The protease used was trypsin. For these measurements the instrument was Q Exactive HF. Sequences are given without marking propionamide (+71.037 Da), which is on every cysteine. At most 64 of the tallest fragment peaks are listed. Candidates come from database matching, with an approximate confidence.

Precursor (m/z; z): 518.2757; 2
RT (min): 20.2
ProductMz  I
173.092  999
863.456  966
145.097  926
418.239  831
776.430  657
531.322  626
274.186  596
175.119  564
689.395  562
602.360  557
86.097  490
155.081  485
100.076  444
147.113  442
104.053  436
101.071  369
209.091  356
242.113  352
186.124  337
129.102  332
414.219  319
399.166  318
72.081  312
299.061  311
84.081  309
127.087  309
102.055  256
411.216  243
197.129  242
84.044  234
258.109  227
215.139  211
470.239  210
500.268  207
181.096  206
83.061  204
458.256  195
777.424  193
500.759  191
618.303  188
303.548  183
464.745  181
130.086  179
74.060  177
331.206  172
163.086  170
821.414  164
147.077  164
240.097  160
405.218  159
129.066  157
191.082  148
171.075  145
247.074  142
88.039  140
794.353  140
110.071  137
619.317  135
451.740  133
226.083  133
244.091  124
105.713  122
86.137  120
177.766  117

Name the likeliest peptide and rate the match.
  ATSSSALSGVR - very strong

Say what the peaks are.
- 72.081: V immonium
- 74.060: T immonium
- 86.097: L/I immonium
- 145.097: a2
- 155.081: b2-H2O
- 173.092: b2
- 175.119: y1
- 242.113: b3-H2O
- 274.186: y2
- 331.206: y3
- 418.239: y4
- 531.322: y5
- 602.360: y6
- 618.303: b7
- 689.395: y7
- 776.430: y8
- 863.456: y9